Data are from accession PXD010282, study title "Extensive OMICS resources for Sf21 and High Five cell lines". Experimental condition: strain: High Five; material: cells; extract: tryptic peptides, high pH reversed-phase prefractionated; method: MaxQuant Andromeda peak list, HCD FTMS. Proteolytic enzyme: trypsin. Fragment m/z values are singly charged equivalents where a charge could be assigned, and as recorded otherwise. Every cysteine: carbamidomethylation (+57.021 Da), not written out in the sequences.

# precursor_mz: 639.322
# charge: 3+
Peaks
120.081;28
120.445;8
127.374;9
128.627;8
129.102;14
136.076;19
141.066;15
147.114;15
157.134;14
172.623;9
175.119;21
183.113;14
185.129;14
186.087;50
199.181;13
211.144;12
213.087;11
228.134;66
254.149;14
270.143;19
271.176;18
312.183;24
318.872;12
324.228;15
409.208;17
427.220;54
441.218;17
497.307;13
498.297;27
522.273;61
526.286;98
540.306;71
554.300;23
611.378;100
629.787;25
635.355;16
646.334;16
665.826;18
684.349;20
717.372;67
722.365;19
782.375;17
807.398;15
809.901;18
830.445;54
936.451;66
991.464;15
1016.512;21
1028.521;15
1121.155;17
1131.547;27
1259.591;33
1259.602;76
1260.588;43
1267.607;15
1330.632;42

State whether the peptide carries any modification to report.
No.

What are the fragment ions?
y1 175.119
y2 312.183
y3 441.218
y4 554.300
y5 717.372
y6 830.445
y8 1016.512
y9 1131.547
y11 1259.602
y12 1330.632
y12^2 665.826
y13^2 722.365
b3 186.087
immonium Y 136.076

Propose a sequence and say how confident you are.
GGALSSLAGADDALYLEHR (99%)

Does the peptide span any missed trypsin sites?
None were missed.